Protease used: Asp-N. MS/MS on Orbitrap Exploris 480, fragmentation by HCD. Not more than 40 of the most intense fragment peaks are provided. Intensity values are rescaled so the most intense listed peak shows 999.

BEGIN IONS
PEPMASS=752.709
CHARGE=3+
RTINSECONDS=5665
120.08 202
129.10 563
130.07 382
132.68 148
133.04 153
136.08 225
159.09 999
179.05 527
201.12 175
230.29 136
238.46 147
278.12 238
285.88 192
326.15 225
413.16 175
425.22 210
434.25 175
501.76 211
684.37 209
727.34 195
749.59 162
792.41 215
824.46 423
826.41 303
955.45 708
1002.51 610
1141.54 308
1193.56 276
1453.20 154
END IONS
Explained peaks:
179.05 → y1 +C[Carbamidomethyl]
278.12 → y2 +V
1002.51 → y9
501.76 → y9²⁺
727.34 → b6
826.41 → b7 +V
955.45 → b8 +E
1141.54 → b9 +W
326.15 → int PNN
425.22 → int PNNV
120.08 → imm F
133.04 → imm C(cam)
136.08 → imm Y
159.09 → imm W
Matches:
- KNSSYFVEWIPNNVKTAVC[Carbamidomethyl]: very likely
Modifications: carbamidomethylation on C19; Share of listed intensity explained: 59%; Cleavages seen: 7 of 18; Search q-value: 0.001; Observed mass: 2255.105 Da; Specificity: one end was not made by the enzyme; Order taken from the database: K1-F6, P11-A17